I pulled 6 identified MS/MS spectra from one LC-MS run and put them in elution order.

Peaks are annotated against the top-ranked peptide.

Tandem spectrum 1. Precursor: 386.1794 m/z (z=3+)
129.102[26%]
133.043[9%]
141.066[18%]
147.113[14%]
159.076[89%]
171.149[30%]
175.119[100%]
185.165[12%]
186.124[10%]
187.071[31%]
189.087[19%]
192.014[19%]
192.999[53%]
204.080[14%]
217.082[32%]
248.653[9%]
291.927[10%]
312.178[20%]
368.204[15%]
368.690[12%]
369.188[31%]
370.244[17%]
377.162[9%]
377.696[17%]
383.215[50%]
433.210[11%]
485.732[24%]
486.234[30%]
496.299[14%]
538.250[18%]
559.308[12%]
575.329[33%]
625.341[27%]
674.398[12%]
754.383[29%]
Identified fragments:
175.119  y1
312.178  y2
383.215  y3
496.299  y4
248.653  y4(2+)
625.341  y5
754.383  y6
377.696  y6(2+)
485.732  y8(2+)
187.071  b2
368.690  y6-H2O(2+)
433.210  y7-H2O(2+)
159.076  a2
189.087  internal SE-CO
217.082  internal SE
Putative peptide: DASEEEIAHR, probability 99%
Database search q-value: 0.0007

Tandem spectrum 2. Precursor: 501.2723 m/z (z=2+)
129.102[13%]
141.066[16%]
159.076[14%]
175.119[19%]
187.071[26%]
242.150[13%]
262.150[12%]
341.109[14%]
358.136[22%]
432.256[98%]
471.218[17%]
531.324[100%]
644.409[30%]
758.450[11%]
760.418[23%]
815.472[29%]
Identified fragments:
175.119  y1
262.150  y2
432.256  y4
531.324  y5
644.409  y6
758.450  y7
815.472  y8
187.071  b2
358.136  b4
471.218  b5
341.109  b4-NH3
159.076  a2
Putative peptide: ADGNLVAVSR, probability 99%
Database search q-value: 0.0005

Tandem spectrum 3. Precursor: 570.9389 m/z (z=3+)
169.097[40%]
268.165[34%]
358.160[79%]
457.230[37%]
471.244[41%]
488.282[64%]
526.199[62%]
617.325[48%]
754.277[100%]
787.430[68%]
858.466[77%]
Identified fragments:
488.282  y4
617.325  y5
787.430  y7
858.466  y8
754.277  b7
Putative peptide: DHGNSDQVAGLEEALR, probability 90%
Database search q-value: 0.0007

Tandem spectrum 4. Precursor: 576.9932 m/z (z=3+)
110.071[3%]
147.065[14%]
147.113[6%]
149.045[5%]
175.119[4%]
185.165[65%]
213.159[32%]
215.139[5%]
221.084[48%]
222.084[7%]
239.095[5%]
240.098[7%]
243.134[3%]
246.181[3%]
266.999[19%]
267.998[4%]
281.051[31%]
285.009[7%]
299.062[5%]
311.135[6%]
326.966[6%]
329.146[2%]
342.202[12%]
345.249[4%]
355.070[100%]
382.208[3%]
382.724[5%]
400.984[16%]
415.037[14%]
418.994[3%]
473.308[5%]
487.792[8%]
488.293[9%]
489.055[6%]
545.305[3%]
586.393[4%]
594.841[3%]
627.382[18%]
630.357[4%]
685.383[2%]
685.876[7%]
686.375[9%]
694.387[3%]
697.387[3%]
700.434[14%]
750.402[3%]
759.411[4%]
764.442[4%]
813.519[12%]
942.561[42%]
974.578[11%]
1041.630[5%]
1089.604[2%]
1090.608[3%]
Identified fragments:
175.119  y1
627.382  y5
764.442  y6
382.724  y6(2+)
974.578  y8
487.792  y8(2+)
1089.604  y9
545.305  y9(2+)
594.841  y10(2+)
630.357  y11(2+)
694.387  y12(2+)
213.159  b2
342.202  b3
685.383  y12-H2O(2+)
685.876  y12-NH3(2+)
750.402  y13-NH3(2+)
185.165  a2
311.135  internal EQA-H2O
329.146  internal EQA
110.071  imm. H
488.293  y8(2+) 13C
686.375  y12-NH3(2+) 13C
1090.608  y9 13C
Putative peptide: VLEQAVDPLHPLLER, probability 99%
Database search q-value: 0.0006

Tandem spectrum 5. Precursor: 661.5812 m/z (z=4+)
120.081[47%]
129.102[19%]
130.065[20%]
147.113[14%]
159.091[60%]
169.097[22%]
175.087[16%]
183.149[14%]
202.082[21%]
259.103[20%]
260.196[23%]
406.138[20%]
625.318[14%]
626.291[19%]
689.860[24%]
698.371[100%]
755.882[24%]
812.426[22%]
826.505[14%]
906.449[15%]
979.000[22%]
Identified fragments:
147.113  y1
260.196  y2
698.371  y11(2+)
755.882  y12(2+)
812.426  y13(2+)
979.000  y15(2+)
202.082  b2
259.103  b3
406.138  b4
129.102  y1-H2O
689.860  y11-NH3(2+)
169.097  internal PA
120.081  imm. F
159.091  imm. W
Putative peptide: NSGM(+15.99)PAIFWLDPYRPHENELIK, probability 90%
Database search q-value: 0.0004

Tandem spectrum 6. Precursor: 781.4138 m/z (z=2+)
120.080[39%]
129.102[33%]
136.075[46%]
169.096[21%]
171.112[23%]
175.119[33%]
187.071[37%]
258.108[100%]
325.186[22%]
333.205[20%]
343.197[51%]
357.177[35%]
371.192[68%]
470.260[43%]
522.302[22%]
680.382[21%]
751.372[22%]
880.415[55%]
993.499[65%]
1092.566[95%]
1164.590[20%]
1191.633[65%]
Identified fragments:
175.119  y1
522.302  y4
751.372  y6
880.415  y7
993.499  y8
1092.566  y9
1191.633  y10
187.071  b2
258.108  b3
371.192  b4
470.260  b5
343.197  a4
357.177  internal LEN
136.075  imm. Y
Putative peptide: ADAIVVLENDLYAR, probability 99%
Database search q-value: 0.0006

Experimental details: Metaproteomic analysis of biological traces recovered from historical garments to identify proteins from humans, microbes and other organisms. Thirteen textile samples were analysed. Sample details: material: biological traces on historical clothing; extract: SDS-PAGE single band, trypsin digest. Proteolysis was carried out with trypsin. Which instrument? Orbitrap Astral.